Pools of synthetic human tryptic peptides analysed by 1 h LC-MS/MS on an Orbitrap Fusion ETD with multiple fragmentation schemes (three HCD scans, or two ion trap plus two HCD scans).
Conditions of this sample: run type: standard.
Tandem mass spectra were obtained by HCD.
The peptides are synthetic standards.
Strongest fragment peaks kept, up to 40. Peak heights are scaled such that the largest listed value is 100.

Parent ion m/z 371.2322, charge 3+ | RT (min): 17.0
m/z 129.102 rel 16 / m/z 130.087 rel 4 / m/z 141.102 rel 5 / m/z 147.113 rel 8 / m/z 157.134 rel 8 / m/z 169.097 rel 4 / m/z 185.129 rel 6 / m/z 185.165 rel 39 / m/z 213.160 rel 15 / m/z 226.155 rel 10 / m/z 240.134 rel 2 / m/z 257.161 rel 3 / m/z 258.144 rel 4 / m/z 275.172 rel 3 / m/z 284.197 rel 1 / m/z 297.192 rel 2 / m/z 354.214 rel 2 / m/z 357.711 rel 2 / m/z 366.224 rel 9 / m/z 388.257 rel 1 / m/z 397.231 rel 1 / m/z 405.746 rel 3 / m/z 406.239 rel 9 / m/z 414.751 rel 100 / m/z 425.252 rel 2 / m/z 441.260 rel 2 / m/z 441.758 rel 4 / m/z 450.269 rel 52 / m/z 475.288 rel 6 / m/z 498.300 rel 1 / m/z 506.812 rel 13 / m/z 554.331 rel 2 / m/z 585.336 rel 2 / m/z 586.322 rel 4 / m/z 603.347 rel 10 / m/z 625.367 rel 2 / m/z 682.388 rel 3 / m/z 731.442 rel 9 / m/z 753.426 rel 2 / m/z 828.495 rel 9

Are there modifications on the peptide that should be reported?
Negative.

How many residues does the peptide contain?
Length: 10 residues.

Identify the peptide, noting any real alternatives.
VLAPKQSLQK (secure, 99%)

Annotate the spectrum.
y(1)-H2O = 129.10, y(1)-NH3 = 130.09, int. AP-CO = 141.10, y(1) = 147.11, int. LA-CO = 157.13, int. AP = 169.10, int. LA = 185.13, a(2) = 185.17, b(2) = 213.16, int. PK = 226.16, y(2)-H2O = 257.16, y(2)-NH3 = 258.14, y(2) = 275.17, b(3) = 284.20, int. APK = 297.19, int. PKQ = 354.21, y(6)-NH3++ = 357.71, y(6)++ = 366.22, y(3) = 388.26, y(7)-H2O++ = 405.75, y(7)-NH3++ = 406.24, y(7)++ = 414.75, int. APKQ = 425.25, y(8)-H2O++ = 441.26, y(8)-NH3++ = 441.76, y(8)++ = 450.27, y(4) = 475.29, y(9)-NH3++ = 498.30, y(9)++ = 506.81, int. PKQSL = 554.33, y(5)-H2O = 585.34, y(5)-NH3 = 586.32, y(5) = 603.35, int. PKQSLQ = 682.39, y(6) = 731.44, y(7) = 828.50

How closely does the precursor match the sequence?
Error -1.2 ppm vs. calculated m/z 371.2326.

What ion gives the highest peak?
mz=414.751; ion=y(7)++; description=the last 7 residues (PKQSLQK), charge 2+

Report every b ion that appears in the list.
b2 and b3.